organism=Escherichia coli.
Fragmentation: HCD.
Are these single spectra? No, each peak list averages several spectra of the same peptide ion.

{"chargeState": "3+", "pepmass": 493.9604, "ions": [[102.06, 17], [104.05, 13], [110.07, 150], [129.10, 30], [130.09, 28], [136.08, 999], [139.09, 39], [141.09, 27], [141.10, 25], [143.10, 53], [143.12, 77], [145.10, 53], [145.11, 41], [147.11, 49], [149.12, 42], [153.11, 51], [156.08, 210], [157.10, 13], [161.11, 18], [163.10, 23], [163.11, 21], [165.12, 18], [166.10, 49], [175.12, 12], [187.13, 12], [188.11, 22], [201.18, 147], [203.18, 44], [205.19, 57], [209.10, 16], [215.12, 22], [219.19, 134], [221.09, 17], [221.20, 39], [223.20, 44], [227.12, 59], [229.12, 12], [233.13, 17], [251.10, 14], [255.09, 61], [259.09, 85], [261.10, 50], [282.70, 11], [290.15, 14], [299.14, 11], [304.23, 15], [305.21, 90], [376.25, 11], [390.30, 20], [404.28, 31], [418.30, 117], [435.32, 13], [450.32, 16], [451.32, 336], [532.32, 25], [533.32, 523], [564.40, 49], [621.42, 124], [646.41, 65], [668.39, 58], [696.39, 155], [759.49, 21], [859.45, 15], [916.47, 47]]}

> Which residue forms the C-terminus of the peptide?
Lysine (K)

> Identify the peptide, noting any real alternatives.
1. (+304.21)-LDYYGLK(+304.21)	confident, 99%

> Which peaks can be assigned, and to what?
Imm-Y = 136.08; int. YG = 221.09; y_2^2+ = 282.70; intact tag = 305.21; a_1 = 390.30; b_1 = 418.30; y_1 = 451.32; b_2 = 533.32; y_2 = 564.40; y_3 = 621.42; a_3 = 668.39; b_3 = 696.39; b_4 = 859.45; b_5 = 916.47

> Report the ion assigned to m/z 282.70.
The peak at m/z 282.70 comes from y_2^2+, that is, the last 2 residues (LK), charge 2+.

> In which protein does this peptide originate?
Catalase-peroxidase (katG, P13029), residues 69 to 75.

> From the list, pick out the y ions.
y1, y2 and y3.